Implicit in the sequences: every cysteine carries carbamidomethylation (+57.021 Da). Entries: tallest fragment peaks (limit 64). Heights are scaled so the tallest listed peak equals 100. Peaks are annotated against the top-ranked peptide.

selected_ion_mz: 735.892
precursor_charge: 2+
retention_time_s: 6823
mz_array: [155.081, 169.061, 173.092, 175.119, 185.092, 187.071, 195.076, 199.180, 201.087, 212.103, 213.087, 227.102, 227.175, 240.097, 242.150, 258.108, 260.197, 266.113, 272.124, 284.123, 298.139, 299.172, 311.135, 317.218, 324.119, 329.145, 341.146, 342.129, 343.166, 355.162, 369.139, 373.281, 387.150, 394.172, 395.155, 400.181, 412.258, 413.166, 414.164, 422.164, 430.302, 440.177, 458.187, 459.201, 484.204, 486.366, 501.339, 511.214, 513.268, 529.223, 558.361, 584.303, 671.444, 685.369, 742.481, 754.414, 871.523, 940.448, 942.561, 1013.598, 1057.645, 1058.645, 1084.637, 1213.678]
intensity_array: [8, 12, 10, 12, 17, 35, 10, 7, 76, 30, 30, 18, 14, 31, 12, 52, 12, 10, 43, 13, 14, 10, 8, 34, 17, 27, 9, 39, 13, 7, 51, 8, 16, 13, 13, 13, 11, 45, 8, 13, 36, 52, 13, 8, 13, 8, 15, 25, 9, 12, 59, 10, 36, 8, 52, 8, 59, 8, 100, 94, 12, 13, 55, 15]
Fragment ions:
* 169.061 = b2-H2O
* 173.092 = internal AE-CO
* 187.071 = b2
* 201.087 = internal AE
* 240.097 = b3-H2O
* 242.150 = internal ALG
* 258.108 = b3
* 260.197 = y2
* 272.124 = internal AEA
* 299.172 = internal GALG
* 317.218 = y3
* 329.145 = internal GAEA
* 369.139 = b4-H2O
* 387.150 = b4
* 430.302 = y4
* 440.177 = b5-H2O
* 458.187 = b5
* 501.339 = y5
* 511.214 = b6-H2O
* 529.223 = b6
* 558.361 = y6
* 671.444 = y7
* 742.481 = y8
* 871.523 = y9
* 942.561 = y10
* 1013.598 = y11
* 1084.637 = y12
* 1213.678 = y13
Peptide: EGAEAAAEALGALGIK - 99%
Source protein: Sarcosine oxidase, alpha subunit family (SPO1746, Q5LSM1)
Location: 454-469
Order taken from the database: E1-G2, I15-K16

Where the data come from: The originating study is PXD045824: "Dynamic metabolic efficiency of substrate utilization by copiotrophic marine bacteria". The study covers Alteromonas macleodii and Ruegeria pomeroyi DSS-3. The sample: strain: DSS-3; material: cells; medium: acetate. The peptides result from digestion with trypsin. Instrument for these spectra: Orbitrap Fusion.